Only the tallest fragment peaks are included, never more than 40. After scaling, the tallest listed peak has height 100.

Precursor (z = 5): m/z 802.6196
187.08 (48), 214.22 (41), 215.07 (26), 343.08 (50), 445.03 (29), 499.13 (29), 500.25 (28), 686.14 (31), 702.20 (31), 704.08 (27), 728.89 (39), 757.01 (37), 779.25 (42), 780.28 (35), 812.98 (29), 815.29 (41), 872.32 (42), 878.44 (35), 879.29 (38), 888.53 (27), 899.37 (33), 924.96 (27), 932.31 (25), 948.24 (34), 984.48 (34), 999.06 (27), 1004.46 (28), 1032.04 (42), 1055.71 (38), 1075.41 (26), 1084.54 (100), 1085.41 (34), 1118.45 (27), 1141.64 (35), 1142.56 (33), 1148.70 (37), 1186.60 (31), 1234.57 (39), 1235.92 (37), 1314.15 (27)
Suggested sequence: (cam)-AISNNEADAVTLDGGLVYEAGLKPNNLKPVVAEFHGTK
Match probability: 20%
Other contenders: AISNNEADAVTLDGGLVYEAGLKPNNLKPVVAEFH(cam)GTK (5%); AISNNE(cam)ADAVTLDGGLVYEAGLKPNNLKPVVAEFHGTK (5%)
Ion assignments for the first candidate: 214.22 (a2), 445.03 (y8²⁺), 686.14 (b6), 872.32 (b8), 888.53 (y8), 1075.41 (y20²⁺), 1084.54 (y10), 1085.41 (y10 M+1), 1235.92 (b35³⁺)

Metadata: Enzyme used for proteolysis: trypsin. Fragmentation was done with HCD. Fragments were measured at unit resolution, so match them within 0.5 m/z.